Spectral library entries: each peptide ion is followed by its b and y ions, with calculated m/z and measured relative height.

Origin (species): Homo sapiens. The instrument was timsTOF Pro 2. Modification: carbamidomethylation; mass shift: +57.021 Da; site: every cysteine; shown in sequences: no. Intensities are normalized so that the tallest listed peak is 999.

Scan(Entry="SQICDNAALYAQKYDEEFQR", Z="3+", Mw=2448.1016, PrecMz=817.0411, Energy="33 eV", mz_array=[216.098,329.182,489.213,557.762,579.289,604.240,621.791,657.310,708.331,718.282,738.841,789.320,795.383,823.358,830.902,860.357,866.420,923.442,973.441,980.955,986.421,1060.971,1114.516,1117.513,1207.541,1242.575,1313.612,1476.675,1660.797], intensity_array=[860,663,228,623,109,554,277,228,139,346,475,870,732,247,297,386,979,712,455,999,208,603,99,900,317,119,109,218,99], ion=["b2","b3","b4","y8^2+","y4","b5","y9^2+","y10^2+","y5","b6","y11^2+","b7","y12^2+","y6","y13^2+","b8","y14^2+","y15^2+","b9","y16^2+","y7","y17^2+","y8","y18^2+","b11","y9","y10","y11","y13"])

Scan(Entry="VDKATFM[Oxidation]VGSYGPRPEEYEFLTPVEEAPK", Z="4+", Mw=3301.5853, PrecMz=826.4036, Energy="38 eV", mz_array=[385.208,405.197,414.235,435.732,573.288,662.351,672.356,769.409,809.386,870.457,965.476,983.541,1086.999,1160.533,1217.075], intensity_array=[567,149,656,910,149,462,731,999,149,358,731,343,790,149,835], ion=["y7^2+","b7^2+","b4","y8^2+","y5","b6","y6","y7","b7","y8","b9","y9","b19^2+","b20^2+","b21^2+"])

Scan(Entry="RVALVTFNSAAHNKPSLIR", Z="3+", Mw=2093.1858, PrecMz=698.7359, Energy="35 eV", mz_array=[440.298,451.266,482.788,494.782,518.307,539.366,553.825,585.372,634.349,640.414,691.370,713.467,755.418,778.421,787.482,827.510,884.497,960.544,964.569,988.557,1059.595,1106.643,1130.632,1193.675,1381.734], intensity_array=[521,749,640,554,467,109,608,608,608,966,261,554,326,445,109,141,228,315,239,608,152,999,554,597,119], ion=["b4","b8^2+","y8^2+","b9^2+","y9^2+","b5","y10^2+","y5","b12^2+","b6","b13^2+","y6","b14^2+","y14^2+","b7","y7","y16^2+","b18^2+","y8","b9","b10","y10","b11","y11","b13"])

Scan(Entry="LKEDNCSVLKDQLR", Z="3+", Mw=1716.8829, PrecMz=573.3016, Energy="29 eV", mz_array=[386.737,531.289,559.803,616.824,659.383,738.859,772.468,847.361], intensity_array=[999,961,873,632,303,316,519,266], ion=["y6^2+","y4","y9^2+","y10^2+","y5","y12^2+","y6","b7"])

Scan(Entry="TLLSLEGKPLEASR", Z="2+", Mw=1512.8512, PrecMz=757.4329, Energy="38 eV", mz_array=[215.139,328.223,333.188,415.255,462.231,528.339,657.382,672.367,800.462,842.498,857.484,939.551,986.527,1099.611,1181.678,1186.643,1299.727,1339.747,1412.811], intensity_array=[276,347,631,425,730,319,170,999,312,191,191,354,361,227,205,510,149,92,85], ion=["b2","b3","y3","b4","y4","b5","b6","y6","y7","b8","y8","b9","y9","y10","b11","y11","y12","b13","y13"])

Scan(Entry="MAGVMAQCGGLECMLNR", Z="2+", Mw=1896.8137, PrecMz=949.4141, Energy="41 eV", mz_array=[260.106,289.162,359.175,402.246,490.215,533.286,561.252,689.311,693.317,822.360,906.363,992.465,1049.487,1205.511,1209.517,1337.576,1365.542,1408.613,1496.582,1539.653,1609.666], intensity_array=[169,214,610,649,402,169,169,71,908,389,182,292,266,136,156,999,260,474,240,84,182], ion=["b3","y2","b4","y3","b5","y4","b6","b7","y5","y6","b9","y8","y9","b12","y10","y11","b13","y12","b14","y13","b15"])

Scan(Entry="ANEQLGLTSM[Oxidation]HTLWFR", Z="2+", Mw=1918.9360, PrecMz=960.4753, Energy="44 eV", mz_array=[315.130,322.187,443.188,508.267,556.273,621.351,1006.493,1093.525,1307.656,1364.678], intensity_array=[362,333,652,999,695,348,319,362,145,333], ion=["b3","y2","b4","y3","b5","y4","y7","y8","y10","y11"])

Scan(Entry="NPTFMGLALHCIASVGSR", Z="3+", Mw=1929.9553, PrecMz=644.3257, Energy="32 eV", mz_array=[212.103,313.151,319.172,418.241,425.216,460.219,493.745,505.273,550.287,576.310,585.806,591.260,642.348,648.281,670.859,689.394,736.379,809.913,849.425,860.437,986.484,1099.568,1170.605], intensity_array=[186,440,322,85,584,245,356,398,322,889,212,457,500,711,999,220,719,330,660,102,550,432,229], ion=["b2","b3","y3","y4","y8^2+","b4","y9^2+","y5","y10^2+","y6","y11^2+","b5","y12^2+","b6","y13^2+","y7","y14^2+","y15^2+","y8","y16^2+","y9","y10","y11"])

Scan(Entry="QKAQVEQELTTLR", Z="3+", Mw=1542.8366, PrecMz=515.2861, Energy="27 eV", mz_array=[278.166,288.203,328.198,389.251,406.717,456.257,471.238,490.298,495.267,555.325,603.382,684.367,708.396,732.425,860.484,941.469,989.526,1088.595], intensity_array=[198,316,169,497,215,243,119,604,361,130,999,243,525,576,367,271,124,265], ion=["b5^2+","y2","b3","y3","b7^2+","b4","b8^2+","y4","y8^2+","b5","y5","b6","y12^2+","y6","y7","b8","y8","y9"])

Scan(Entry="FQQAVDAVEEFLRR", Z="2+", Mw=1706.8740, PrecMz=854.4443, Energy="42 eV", mz_array=[404.193,475.230,574.298,591.373,689.325,720.415,760.362,849.458,1019.563,1432.754,1533.770], intensity_array=[370,395,999,148,123,284,321,530,777,321,123], ion=["b3","b4","b5","y4","b6","y5","b7","y6","y8","y12","b13"])

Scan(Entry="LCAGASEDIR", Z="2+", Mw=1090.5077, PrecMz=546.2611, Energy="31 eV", mz_array=[274.122,288.203,345.159,403.230,532.273,619.305,690.342,747.363,818.400,978.431], intensity_array=[444,289,133,111,311,533,377,999,932,511], ion=["b2","y2","b3","y3","y4","y5","y6","y7","y8","y9"])

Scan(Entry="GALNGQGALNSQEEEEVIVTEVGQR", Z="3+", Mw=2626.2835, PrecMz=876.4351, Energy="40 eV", mz_array=[345.182,356.193,360.199,394.717,413.214,459.267,500.793,541.273,588.310,669.331,689.358,694.357,782.416,788.426,896.458,901.510,983.490,1000.579,1015.505,1129.621,1240.592,1258.664,1369.634,1627.719], intensity_array=[438,528,797,483,438,517,225,292,674,112,786,168,662,999,281,775,135,303,427,348,573,853,370,112], ion=["y6^2+","b4","y3","y7^2+","b5","y4","y9^2+","b6","y5","b8","y6","y12^2+","b9","y7","b10","y8","b11","y9","y18^2+","y10","b13","y11","b14","b16"])

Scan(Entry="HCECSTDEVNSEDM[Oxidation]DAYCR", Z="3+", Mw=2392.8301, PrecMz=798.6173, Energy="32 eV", mz_array=[335.150,337.605,416.160,445.642,473.673,498.213,510.163,559.698,569.250,581.711,587.170,638.732,660.235,674.202,684.277,688.266,775.250,831.312,890.277,946.339,1019.319,1075.382,1118.388,1162.414,1232.431,1276.457], intensity_array=[450,417,999,560,736,637,702,977,263,922,593,252,494,384,428,417,615,241,110,121,571,110,220,110,329,263], ion=["y2","b5^2+","y6^2+","b7^2+","y7^2+","y3","b8^2+","b9^2+","y4","y9^2+","b4","y10^2+","b11^2+","b5","y5","y11^2+","b6","y6","b7","y7","b8","y8","b9","y9","b10","y10"])